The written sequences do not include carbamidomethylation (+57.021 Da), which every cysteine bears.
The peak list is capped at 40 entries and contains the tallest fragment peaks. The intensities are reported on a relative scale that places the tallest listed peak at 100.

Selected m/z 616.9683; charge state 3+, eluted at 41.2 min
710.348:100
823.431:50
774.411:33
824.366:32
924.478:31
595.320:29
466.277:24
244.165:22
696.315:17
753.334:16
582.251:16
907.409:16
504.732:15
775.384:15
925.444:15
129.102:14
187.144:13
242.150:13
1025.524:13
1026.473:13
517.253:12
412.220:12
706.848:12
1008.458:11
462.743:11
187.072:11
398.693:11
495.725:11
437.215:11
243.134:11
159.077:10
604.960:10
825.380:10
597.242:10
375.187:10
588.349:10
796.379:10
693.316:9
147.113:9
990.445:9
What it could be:
- GELHCVGATTLN(deam)EYRK [99%]
Mods: deamidation on N12
Chemical formula: C78H125N23O27S
Calculated mass: 1847.8836 Da
Precursor error: -0.3 ppm
Matched intensity: 72%
Backbone bonds with an ion: 13 of 15
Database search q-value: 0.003
Order not shown by the fragments: G1-E2, Y14-R15
Marked peaks: 129.102 = y1-H2O | 147.113 = y1 | 159.077 = a2 | 187.072 = b2 | 243.134 = internal EL | 412.220 = y6++ | 437.215 = b4 | 462.743 = y7++ | 466.277 = y3 | 504.732 = b10-H2O++ | 517.253 = y13+++ | 595.320 = y4 | 597.242 = b5 | 693.316 = y5-NH3 | 696.315 = b6 | 706.848 = y12++ | 710.348 = y5 | 753.334 = b7 | 796.379 = a8 | 823.431 = y6 | 824.366 = b8 | 907.409 = b9-H2O | 924.478 = y7 | 1008.458 = b10-H2O | 1025.524 = y8 | 1026.473 = b10

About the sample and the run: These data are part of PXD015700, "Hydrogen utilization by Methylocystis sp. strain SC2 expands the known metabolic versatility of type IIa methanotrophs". The sample material stems from Methylocystis hydrogenophila. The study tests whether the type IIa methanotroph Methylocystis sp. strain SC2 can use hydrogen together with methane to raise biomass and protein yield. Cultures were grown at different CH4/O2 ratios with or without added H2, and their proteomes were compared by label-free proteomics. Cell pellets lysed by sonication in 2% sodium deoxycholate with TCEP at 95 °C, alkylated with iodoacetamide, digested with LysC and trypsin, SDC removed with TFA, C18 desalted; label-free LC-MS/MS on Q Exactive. Experimental condition: strain: SC2; material: cells. The peptides result from digestion with trypsin. Instrument: Q Exactive.